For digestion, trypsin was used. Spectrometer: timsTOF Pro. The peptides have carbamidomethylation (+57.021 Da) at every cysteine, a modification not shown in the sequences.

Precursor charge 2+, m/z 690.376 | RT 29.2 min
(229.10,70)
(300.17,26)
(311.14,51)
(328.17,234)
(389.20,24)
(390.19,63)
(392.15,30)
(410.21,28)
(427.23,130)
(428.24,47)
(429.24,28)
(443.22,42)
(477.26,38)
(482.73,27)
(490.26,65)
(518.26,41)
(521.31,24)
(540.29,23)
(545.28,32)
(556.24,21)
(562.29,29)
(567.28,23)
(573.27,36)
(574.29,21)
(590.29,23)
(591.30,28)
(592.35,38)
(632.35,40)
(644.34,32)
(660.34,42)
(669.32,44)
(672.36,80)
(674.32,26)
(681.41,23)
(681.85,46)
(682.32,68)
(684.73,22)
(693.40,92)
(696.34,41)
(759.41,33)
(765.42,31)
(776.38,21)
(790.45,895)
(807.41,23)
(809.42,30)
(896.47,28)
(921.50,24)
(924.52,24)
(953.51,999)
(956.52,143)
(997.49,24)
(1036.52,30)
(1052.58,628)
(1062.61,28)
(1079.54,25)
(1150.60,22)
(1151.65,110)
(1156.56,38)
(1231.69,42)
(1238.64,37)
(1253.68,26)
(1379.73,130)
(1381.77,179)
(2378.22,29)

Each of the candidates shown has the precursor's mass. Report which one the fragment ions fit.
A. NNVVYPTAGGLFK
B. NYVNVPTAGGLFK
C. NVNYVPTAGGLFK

Choice A, NNVVYPTAGGLFK. Match counts for b and y ions: 11 for A, 5 for B and 7 for C.

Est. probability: 99%
Matched peaks: y5 at 521.31, y6 at 592.35, y7 at 693.40, y8 at 790.45, y9 at 953.51, y9++ at 477.26, y10 at 1052.58, y11 at 1151.65, b3 at 328.17, b4 at 427.23, b5 at 590.29, b3-NH3 at 311.14, b4-NH3 at 410.21, b5-NH3 at 573.27, a3 at 300.17, precursor-NH3++ at 681.85, precursor at 1379.73